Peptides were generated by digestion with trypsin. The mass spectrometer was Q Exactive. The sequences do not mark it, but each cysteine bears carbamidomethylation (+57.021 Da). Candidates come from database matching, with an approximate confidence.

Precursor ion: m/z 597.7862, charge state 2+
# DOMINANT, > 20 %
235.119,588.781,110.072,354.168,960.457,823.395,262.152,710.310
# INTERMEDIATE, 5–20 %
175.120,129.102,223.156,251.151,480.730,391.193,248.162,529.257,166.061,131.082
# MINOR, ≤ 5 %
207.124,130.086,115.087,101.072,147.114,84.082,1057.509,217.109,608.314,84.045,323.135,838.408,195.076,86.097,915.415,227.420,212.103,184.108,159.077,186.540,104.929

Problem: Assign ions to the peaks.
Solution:
175.120 → y1
262.152 → y2
391.193 → y3
710.310 → y6
823.395 → y7
960.457 → y8
480.730 → y8 2+
1057.509 → y9
529.257 → y9 2+
235.119 → b2
217.109 → b2-H2O
354.168 → b3-H2O
915.415 → b8-H2O
207.124 → a2
588.781 → prec-H2O 2+
223.156 → int HI-CO
251.151 → int HI
84.045 → imm(E-H2O)
86.097 → imm(L/I)
110.072 → imm(H)

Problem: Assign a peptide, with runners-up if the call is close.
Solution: HPHIFGDESR
Probability correct: 0.99